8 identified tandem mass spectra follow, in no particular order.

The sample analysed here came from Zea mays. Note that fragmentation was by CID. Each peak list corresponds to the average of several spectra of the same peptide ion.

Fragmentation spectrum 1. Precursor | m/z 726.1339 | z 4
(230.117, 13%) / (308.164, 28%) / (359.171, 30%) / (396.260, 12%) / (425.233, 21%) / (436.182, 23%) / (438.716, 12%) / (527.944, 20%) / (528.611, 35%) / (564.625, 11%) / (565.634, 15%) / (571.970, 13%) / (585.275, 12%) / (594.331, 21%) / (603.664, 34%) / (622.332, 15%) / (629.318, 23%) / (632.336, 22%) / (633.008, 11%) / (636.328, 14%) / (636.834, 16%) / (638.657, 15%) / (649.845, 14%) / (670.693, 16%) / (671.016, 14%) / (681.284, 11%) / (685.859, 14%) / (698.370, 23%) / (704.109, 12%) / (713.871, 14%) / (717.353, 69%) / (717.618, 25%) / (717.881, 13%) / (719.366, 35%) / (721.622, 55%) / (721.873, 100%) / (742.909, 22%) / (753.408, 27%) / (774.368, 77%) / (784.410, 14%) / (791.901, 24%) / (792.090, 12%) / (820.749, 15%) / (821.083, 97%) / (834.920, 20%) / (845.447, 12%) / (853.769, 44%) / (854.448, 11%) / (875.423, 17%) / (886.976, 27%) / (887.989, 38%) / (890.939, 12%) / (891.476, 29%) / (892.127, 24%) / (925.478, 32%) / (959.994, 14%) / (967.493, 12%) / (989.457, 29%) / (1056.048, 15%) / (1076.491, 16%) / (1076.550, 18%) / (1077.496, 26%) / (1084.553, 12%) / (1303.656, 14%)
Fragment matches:
m/z 436.18: y3 +EC(cam)K
m/z 717.35: y6 +PAI
m/z 774.37: y7 +G
m/z 875.42: y8 +T
m/z 989.46: y9 +N
m/z 1076.49: y10 +S
m/z 820.75: y22^3+
m/z 853.77: y23^3+ +V
m/z 891.48: y24^3+ +L
m/z 230.12: b2 +QT
m/z 425.23: b4-17
m/z 967.49: b9-18
m/z 791.90: b14-17^2+
m/z 1056.05: b19-17^2+
m/z 1084.55: b20-17^2+
m/z 721.62: p-18^4+
m/z 721.87: p-17^4+
First choice: QTLVSEDIVHNLLHLISNTGPAIEC(cam)K - highly likely

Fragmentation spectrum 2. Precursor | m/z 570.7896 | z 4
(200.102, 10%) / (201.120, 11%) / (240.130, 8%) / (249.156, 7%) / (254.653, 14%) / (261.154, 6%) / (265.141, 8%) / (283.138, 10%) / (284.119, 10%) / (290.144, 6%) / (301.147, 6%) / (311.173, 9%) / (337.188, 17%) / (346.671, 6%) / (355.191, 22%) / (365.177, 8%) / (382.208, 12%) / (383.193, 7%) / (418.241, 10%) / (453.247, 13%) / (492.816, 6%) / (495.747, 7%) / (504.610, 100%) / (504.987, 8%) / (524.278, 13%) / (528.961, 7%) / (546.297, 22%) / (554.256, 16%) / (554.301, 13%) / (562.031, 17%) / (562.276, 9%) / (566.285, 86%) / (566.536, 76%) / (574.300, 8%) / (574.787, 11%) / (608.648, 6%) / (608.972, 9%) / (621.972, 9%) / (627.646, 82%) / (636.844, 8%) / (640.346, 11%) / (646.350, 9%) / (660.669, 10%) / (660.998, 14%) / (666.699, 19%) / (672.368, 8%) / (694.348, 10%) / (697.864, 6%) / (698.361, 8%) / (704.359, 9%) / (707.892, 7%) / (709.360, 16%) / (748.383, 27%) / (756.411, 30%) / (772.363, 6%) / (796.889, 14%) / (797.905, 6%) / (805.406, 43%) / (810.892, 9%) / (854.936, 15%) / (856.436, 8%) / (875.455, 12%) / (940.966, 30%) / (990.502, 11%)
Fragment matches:
m/z 290.14: y2 +DR
m/z 418.24: y3 +K
m/z 546.30: y4 +Q
m/z 709.36: y5 +Y
m/z 355.19: y5^2+
m/z 856.44: y6 +F
m/z 640.35: y10^2+
m/z 697.86: y11^2+ +D
m/z 748.38: y12^2+ +T
m/z 805.41: y13^2+ +N
m/z 854.94: y14^2+ +V
m/z 608.65: y15^3+ +D
m/z 940.97: y16^2+ +G
m/z 627.65: y16^3+
m/z 990.50: y17^2+ +V
m/z 660.67: y17^3+
m/z 495.75: y17^4+
m/z 694.35: y18^3+ +T
m/z 200.10: b2 +QA
m/z 301.15: b3 +T
m/z 265.14: y4-17^2+
m/z 346.67: y5-17^2+
m/z 796.89: y13-17^2+
m/z 283.14: b3-18
m/z 284.12: b3-17
m/z 382.21: b4-18
m/z 383.19: b4-17
m/z 554.26: b6-18
m/z 704.36: b14-17^2+
m/z 566.29: p-18^4+
m/z 566.54: p-17^4+
m/z 201.12: internal TV
m/z 661.00: y17^3+ isotope
m/z 698.36: y11^2+ isotope
First choice: QATVGDVNTDRPGIFYQKDR - almost certain

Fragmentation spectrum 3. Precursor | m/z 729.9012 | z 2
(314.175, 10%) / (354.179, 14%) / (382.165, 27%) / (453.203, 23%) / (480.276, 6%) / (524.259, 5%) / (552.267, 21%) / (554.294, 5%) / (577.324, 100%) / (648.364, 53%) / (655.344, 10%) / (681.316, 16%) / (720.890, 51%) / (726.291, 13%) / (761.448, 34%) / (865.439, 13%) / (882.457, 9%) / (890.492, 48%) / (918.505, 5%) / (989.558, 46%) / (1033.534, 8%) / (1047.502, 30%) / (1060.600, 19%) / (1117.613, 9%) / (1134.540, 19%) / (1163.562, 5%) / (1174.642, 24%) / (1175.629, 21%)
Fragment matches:
m/z 480.28: y4
m/z 577.32: y5 +P
m/z 648.36: y6 +A
m/z 761.45: y7 +L
m/z 890.49: y8 +E
m/z 989.56: y9 +V
m/z 1060.60: y10 +A
m/z 1117.61: y11 +G
m/z 1174.64: y12 +G
m/z 882.46: b10
m/z 382.17: b5-17
m/z 453.20: b6-17
m/z 552.27: b7-17
m/z 681.32: b8-17
m/z 865.44: b10-17
m/z 720.89: p-18^2+
m/z 1175.63: y12 isotope
First choice: QGVGGAVELAPGYLK - almost certain

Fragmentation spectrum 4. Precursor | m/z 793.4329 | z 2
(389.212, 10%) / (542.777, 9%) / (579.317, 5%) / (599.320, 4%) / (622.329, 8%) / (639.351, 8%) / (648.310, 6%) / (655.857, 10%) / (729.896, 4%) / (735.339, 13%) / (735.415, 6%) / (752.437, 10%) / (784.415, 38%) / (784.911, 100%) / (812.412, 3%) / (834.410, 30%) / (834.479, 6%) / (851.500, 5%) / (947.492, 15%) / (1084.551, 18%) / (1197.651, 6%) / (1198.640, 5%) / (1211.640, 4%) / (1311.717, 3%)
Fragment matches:
m/z 648.31: y6
m/z 735.34: y7 +S
m/z 834.41: y8 +V
m/z 947.49: y9 +I
m/z 1084.55: y10 +H
m/z 542.78: y10^2+
m/z 599.32: y11^2+ +L
m/z 389.21: b3 +QFL
m/z 639.35: b5 +LH
m/z 752.44: b6 +I
m/z 851.50: b7 +V
m/z 1211.64: b11
m/z 655.86: b12^2+ +V
m/z 622.33: b5-17
m/z 735.42: b6-17
m/z 834.48: b7-17
m/z 784.42: p-18^2+
m/z 784.91: p-17^2+
First choice: QFLLHIVSGTDVEK - almost certain

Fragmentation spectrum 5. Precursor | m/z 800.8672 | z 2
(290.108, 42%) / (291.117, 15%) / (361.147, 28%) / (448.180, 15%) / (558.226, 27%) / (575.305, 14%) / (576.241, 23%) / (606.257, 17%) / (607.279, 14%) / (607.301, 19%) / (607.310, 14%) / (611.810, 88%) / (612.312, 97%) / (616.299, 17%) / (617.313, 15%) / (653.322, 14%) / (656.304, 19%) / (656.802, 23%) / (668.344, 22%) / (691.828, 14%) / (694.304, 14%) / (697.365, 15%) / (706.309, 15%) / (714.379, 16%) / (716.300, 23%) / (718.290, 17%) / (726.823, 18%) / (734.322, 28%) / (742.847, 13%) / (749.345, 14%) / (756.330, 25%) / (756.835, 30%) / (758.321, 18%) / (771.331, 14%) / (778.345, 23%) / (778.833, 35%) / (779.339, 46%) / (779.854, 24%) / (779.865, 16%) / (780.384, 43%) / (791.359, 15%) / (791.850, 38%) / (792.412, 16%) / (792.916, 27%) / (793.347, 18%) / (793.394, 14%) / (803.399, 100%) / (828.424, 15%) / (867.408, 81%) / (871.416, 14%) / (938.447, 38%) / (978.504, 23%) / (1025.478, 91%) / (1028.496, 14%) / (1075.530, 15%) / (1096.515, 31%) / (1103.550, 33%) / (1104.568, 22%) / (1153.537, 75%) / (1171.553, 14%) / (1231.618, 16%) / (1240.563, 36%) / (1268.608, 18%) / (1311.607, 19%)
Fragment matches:
m/z 617.31: y5
m/z 780.38: y6 +Y
m/z 867.41: y7 +S
m/z 938.45: y8 +A
m/z 1025.48: y9 +S
m/z 1096.52: y10 +A
m/z 1153.54: y11 +G
m/z 1240.56: y12 +S
m/z 656.30: y13^2+ +A
m/z 691.83: y14^2+ +A
m/z 290.11: b3 +SMA
m/z 361.15: b4 +A
m/z 448.18: b5 +S
m/z 576.24: b7 +GA
m/z 734.32: b9 +SA
m/z 1311.61: b14
m/z 558.23: b7-18
m/z 716.30: b9-18
m/z 706.31: a9
m/z 791.85: p-18^2+
m/z 291.12: b3 isotope
m/z 656.80: y13^2+ isotope
First choice: SMAASGASASYDLVDR - almost certain

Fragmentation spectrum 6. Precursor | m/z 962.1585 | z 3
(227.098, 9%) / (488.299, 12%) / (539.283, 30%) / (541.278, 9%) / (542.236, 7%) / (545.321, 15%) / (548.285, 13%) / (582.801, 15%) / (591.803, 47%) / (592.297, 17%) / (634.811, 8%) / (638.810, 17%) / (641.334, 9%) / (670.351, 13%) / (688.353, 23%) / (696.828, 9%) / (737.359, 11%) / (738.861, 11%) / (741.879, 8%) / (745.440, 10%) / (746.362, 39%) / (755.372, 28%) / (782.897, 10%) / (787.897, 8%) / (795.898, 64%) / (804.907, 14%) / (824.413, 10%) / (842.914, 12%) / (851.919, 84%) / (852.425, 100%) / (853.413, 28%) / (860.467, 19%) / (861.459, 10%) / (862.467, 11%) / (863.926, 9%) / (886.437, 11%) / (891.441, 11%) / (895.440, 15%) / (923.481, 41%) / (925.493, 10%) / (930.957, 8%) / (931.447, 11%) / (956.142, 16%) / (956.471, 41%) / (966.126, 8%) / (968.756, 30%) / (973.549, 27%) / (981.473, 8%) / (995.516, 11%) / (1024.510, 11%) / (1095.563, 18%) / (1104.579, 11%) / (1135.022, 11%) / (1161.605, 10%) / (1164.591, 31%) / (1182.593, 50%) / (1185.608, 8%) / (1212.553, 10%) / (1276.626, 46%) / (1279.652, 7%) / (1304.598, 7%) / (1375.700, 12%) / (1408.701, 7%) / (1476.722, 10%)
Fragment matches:
m/z 488.30: y4
m/z 545.32: y5 +G
m/z 745.44: y7 +SL
m/z 860.47: y8 +D
m/z 973.55: y9 +L
m/z 1104.58: y10 +M
m/z 1161.61: y11 +G
m/z 1276.63: y12 +N(deam)
m/z 638.81: y12^2+
m/z 1375.70: y13 +V
m/z 688.35: y13^2+
m/z 1476.72: y14 +T
m/z 738.86: y14^2+
m/z 851.92: y16^2+ +PE
m/z 895.44: y17^2+ +S
m/z 930.96: y18^2+ +A
m/z 981.47: y19^2+ +T
m/z 824.41: b8
m/z 923.48: b9 +V
m/z 1024.51: b10 +T
m/z 1095.56: b11 +A
m/z 548.29: b11^2+
m/z 1182.59: b12 +S
m/z 591.80: b12^2+
m/z 1279.65: b13 +P
m/z 1408.70: b14 +E
m/z 755.37: b15^2+ +T
m/z 804.91: b16^2+ +V
m/z 842.91: y16-18^2+
m/z 886.44: y17-18^2+
m/z 539.28: b11-18^2+
m/z 1164.59: b12-18
m/z 582.80: b12-18^2+
m/z 746.36: b15-18^2+
m/z 795.90: b16-18^2+
m/z 853.41: b17-18^2+
m/z 1304.60: b26-17^2+
m/z 956.14: p-18^3+
m/z 227.10: internal PE
m/z 542.24: internal PETVN(deam)
m/z 592.30: b12^2+ isotope
m/z 852.43: y16^2+ isotope
m/z 861.46: y8 isotope
m/z 862.47: y8 2nd isotope
m/z 931.45: y18^2+ isotope
m/z 956.47: p-18^3+ isotope
First choice: SQLSHGTLVTASPETVN(deam)GMLDSLGDLLK - almost certain

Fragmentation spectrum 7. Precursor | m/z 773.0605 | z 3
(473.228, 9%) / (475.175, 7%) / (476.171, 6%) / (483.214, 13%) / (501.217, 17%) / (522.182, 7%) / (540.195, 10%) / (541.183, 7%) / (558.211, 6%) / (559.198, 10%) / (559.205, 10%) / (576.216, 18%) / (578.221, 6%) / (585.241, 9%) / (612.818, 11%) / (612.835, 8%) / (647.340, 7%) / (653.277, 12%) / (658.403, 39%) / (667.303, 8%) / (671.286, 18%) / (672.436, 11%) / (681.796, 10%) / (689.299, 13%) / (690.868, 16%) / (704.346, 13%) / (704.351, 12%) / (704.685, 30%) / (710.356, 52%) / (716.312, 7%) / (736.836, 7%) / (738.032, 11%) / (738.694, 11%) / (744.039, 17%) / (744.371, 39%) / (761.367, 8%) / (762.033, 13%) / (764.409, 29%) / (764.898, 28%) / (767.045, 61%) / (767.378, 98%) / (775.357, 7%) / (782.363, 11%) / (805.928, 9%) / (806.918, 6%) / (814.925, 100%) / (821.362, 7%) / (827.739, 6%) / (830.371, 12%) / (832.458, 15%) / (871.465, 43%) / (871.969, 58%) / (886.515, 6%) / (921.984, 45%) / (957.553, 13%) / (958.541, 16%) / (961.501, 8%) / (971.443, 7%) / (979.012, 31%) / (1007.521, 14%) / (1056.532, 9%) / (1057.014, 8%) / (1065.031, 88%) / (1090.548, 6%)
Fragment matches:
m/z 658.40: y6
m/z 886.52: y8 +LD
m/z 957.55: y9 +A
m/z 690.87: y13^2+
m/z 764.41: y14^2+ +F
m/z 814.93: y15^2+ +T
m/z 871.47: y16^2+ +I
m/z 921.98: y17^2+ +T
m/z 979.01: y18^2+ +N
m/z 1007.52: y19^2+ +G
m/z 1065.03: y20^2+ +N(deam)
m/z 710.36: y20^3+
m/z 744.04: y21^3+ +T
m/z 475.18: b5
m/z 576.22: b6 +T
m/z 689.30: b7 +I
m/z 716.31: b14^2+
m/z 830.37: b16^2+ +LD
m/z 805.93: y15-18^2+
m/z 1056.53: y20-17^2+
m/z 558.21: b6-18
m/z 559.20: b6-17
m/z 671.29: b7-18
m/z 821.36: b16-18^2+
m/z 767.05: p-18^3+
m/z 767.38: p-17^3+
m/z 744.37: y21^3+ isotope
m/z 764.90: y14^2+ isotope
m/z 871.97: y16^2+ isotope
First choice: STN(deam)GNTITFGTQHALDPLTTVK - almost certain

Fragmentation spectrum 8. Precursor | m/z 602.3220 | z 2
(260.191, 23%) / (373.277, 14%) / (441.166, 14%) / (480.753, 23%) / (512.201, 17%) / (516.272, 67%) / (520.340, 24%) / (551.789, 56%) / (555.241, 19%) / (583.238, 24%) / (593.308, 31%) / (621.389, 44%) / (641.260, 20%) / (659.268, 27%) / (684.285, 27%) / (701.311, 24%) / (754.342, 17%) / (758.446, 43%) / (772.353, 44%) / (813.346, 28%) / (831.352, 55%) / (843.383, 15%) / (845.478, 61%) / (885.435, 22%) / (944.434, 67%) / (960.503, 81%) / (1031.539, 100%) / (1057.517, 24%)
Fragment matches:
m/z 260.19: y2 +LK
m/z 373.28: y3 +L
m/z 520.34: y4 +F
m/z 621.39: y5 +T
m/z 758.45: y6 +H
m/z 845.48: y7 +S
m/z 960.50: y8 +D
m/z 480.75: y8^2+
m/z 1031.54: y9 +A
m/z 516.27: y9^2+
m/z 551.79: y10^2+ +A
m/z 583.24: b6
m/z 684.29: b7 +T
m/z 831.35: b8 +F
m/z 944.43: b9 +L
m/z 1057.52: b10 +L
m/z 813.35: b8-18
m/z 555.24: a6
m/z 593.31: p-18^2+
m/z 441.17: internal DSHT
First choice: TAADSHTFLLK - almost certain